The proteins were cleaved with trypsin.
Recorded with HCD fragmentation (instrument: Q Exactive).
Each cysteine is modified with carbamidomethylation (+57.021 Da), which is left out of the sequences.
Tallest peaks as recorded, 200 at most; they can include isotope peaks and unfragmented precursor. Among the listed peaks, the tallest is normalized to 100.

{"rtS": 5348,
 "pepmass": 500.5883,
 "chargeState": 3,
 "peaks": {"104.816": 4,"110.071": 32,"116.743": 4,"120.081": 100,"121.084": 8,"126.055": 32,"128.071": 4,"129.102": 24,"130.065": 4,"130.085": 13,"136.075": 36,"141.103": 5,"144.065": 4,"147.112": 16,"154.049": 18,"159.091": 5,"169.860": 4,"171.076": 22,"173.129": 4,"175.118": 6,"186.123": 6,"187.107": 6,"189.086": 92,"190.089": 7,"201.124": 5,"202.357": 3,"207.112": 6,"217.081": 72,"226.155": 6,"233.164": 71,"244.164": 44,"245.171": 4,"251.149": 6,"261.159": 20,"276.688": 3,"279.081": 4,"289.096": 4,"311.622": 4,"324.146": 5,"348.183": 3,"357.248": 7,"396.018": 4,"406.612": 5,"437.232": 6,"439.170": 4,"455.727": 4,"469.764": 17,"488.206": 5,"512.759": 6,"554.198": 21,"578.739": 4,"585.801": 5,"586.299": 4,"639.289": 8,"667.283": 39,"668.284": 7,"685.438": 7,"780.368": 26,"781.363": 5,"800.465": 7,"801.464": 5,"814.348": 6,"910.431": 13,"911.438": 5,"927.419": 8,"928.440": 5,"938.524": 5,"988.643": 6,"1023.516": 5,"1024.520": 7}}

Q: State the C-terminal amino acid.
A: It is lysine (K).

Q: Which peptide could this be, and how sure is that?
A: SELFLDDWHIPK, almost certain, 99%

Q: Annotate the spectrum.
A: 147.112 y1, 244.164 y2, 357.248 y3, 910.431 y7, 455.727 y7^2+, 1023.516 y8, 585.801 y9^2+, 217.081 b2, 129.102 y1-H2O, 130.085 y1-NH3, 226.155 y2-H2O, 189.086 a2, 233.164 int. LF-CO, 251.149 int. HI, 261.159 int. LF, 324.146 int. WH, 439.170 int. DWH, 554.198 int. DDWH, 110.071 Imm-H, 120.081 Imm-F, 159.091 Imm-W, 121.084 Imm-F 13C, 190.089 a2 13C, 586.299 y9^2+ 13C, 911.438 y7 13C